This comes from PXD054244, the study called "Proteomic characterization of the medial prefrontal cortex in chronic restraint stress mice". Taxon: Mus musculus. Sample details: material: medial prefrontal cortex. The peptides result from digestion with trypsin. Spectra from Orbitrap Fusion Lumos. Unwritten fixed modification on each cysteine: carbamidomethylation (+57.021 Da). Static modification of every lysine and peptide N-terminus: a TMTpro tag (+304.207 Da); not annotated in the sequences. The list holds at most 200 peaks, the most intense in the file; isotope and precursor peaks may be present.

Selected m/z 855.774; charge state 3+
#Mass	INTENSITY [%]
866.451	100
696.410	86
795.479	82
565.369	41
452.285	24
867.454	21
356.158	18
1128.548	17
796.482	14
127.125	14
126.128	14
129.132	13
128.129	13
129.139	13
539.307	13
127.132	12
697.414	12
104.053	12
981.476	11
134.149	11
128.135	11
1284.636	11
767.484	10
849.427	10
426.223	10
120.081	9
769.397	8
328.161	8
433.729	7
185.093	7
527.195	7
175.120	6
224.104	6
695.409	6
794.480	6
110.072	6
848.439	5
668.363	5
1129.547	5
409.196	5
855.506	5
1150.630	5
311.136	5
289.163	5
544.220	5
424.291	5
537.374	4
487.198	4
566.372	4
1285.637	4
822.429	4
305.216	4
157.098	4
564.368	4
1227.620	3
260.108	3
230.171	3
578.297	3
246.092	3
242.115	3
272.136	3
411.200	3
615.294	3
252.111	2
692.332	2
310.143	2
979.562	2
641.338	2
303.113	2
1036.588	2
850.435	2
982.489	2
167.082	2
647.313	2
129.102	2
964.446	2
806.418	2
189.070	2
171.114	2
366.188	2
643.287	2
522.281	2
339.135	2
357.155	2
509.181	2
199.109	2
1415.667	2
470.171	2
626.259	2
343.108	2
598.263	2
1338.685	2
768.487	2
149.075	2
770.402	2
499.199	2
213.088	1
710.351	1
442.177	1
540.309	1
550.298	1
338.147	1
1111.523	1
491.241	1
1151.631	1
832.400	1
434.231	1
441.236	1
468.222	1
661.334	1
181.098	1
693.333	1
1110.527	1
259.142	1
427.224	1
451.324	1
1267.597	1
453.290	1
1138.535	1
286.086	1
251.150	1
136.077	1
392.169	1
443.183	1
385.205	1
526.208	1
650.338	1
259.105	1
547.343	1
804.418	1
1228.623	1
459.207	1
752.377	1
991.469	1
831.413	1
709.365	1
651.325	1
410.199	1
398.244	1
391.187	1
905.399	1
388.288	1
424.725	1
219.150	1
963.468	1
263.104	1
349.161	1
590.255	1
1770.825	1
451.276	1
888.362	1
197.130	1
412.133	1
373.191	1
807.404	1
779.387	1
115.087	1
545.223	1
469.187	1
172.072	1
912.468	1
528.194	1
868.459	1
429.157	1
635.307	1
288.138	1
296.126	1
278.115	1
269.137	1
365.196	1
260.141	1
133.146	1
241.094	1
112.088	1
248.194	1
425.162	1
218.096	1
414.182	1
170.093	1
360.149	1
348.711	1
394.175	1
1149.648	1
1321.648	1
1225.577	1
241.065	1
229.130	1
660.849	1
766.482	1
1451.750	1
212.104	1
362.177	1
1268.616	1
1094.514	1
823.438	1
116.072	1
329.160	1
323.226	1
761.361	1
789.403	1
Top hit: FIMVPSGNMGVFDPTEIHNR (confidence 0.99)
Modifications: only the fixed ones
Elemental formula: C108[13C]7H178N28[15N]2O32S2
Calculated mass: 2564.2840 Da
Intensity explained: 83%
Backbone bonds with an ion: 17 of 19
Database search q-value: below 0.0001
Precursor neutral mass: 2564.300 Da
Peaks accounted for: 866.451 = y7, 696.410 = b3, 795.479 = b4, 565.369 = b2, 452.285 = b1, 867.454 = y7 M+1, 356.158 = PSGN internal, 1128.548 = y9, 796.482 = b4 M+1, 127.125 = tag reporter, 126.128 = tag reporter, 129.132 = tag reporter, 128.129 = tag reporter, 129.139 = tag reporter, 539.307 = y4, 127.132 = tag reporter, 697.414 = b3 M+1, 104.053 = immonium M, 981.476 = y8, 134.149 = tag reporter, 128.135 = tag reporter, 1284.636 = y11, 767.484 = a4, 849.427 = y7-NH3, 426.223 = y3, 120.081 = immonium F, 769.397 = y6, 433.729 = y7++, 185.093 = PS internal, 175.120 = y1, 224.104 = PSG-H2O internal, 110.072 = immonium H, 848.439 = y7-H2O, 1129.547 = y9 M+1, 409.196 = y3-NH3, 1150.630 = b8, 289.163 = y2, 544.220 = PSGNMG internal, 424.291 = a1, 537.374 = a2, 487.198 = PSGNM internal, 566.372 = b2 M+1, 1285.637 = y11 M+1, 305.216 = intact tag, 157.098 = GV internal, 1227.620 = y10, 578.297 = PTEIH internal, 246.092 = NM internal, 242.115 = PSG internal, 272.136 = y2-NH3, 252.111 = HN internal, 979.562 = b6, 303.113 = GNM internal, 1036.588 = b7, 850.435 = y7-NH3 M+1, 167.082 = PS-H2O internal, 129.102 = GV-CO internal, 964.446 = y8-NH3, 189.070 = MG internal, 171.114 = PT-CO internal, 522.281 = y4-NH3, 199.109 = PT internal, 1415.667 = y12, 1338.685 = b10, 768.487 = a4 M+1, 770.402 = y6 M+1, 213.088 = DP internal, 540.309 = y4 M+1, 1111.523 = y9-NH3, 491.241 = y8++, 1151.631 = b8 M+1, 434.231 = y7++ M+1, 441.236 = PTEI internal, 181.098 = PT-H2O internal, 1110.527 = y9-H2O, 427.224 = y3 M+1, 453.290 = b1 M+1, 251.150 = IH internal, 385.205 = y6++, 650.338 = y5-H2O, 259.105 = SGN internal, 1228.623 = y10 M+1, 752.377 = y6-NH3, 651.325 = y5-NH3, 410.199 = y3-NH3 M+1, 424.725 = y7-H2O++, 963.468 = y8-H2O, 263.104 = FD internal, 1770.825 = y16, 197.130 = VP internal, 545.223 = PSGNMG internal M+1, 172.072 = GN internal, 868.459 = y7 M+2, 288.138 = MGV internal, 365.196 = IHN internal, 133.146 = tag reporter, 241.094 = SGN-H2O internal, 112.088 = immonium R-NH3, 218.096 = NM-CO internal